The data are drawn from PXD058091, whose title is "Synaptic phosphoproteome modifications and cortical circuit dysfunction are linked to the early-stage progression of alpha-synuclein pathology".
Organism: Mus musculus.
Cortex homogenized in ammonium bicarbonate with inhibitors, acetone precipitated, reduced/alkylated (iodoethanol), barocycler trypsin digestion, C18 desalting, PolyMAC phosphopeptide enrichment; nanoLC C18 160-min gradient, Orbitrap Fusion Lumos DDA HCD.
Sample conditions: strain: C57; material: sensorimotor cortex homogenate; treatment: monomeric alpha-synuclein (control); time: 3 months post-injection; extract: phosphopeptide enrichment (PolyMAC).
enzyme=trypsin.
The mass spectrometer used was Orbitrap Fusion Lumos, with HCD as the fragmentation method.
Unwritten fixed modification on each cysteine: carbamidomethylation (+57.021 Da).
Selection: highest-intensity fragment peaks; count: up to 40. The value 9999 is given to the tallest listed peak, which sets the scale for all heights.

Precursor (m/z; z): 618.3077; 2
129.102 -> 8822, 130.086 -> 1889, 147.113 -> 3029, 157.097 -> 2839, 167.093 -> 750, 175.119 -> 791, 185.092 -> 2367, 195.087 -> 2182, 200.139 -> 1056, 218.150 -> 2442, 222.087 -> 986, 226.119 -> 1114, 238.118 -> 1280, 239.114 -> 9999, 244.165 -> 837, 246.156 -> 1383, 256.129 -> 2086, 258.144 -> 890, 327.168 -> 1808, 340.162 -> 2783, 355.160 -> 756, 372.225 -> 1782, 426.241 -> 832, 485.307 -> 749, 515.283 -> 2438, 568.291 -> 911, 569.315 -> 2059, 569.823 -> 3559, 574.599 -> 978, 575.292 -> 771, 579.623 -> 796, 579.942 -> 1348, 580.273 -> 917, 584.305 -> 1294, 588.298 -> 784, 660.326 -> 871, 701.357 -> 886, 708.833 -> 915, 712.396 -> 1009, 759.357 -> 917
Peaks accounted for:
y1	147.11
y2	218.15
y5	515.28
b2	185.09
b3	256.13
b4	327.17
y1-H2O	129.10
y1-NH3	130.09
y2-H2O	200.14
y6-H3PO4	584.31
y7-H3PO4	712.40
b3-H2O	238.12
a2	157.10
precursor-H3PO4++	569.32
Sequences that fit:
- SPAAVKS[Phospho]PAEAK, probability 99%
Elemental formula: C50H87N14O20P | Calculated mass: 1234.5959 Da | Precursor error: +4.0 ppm | Bond coverage: 6 of 11 | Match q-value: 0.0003 | Protein match: Neurofilament heavy polypeptide (Nefh, P19246) | Residues: 721-732 | Residues whose order the peaks leave open: S1-P2, V5-S7, P8-E10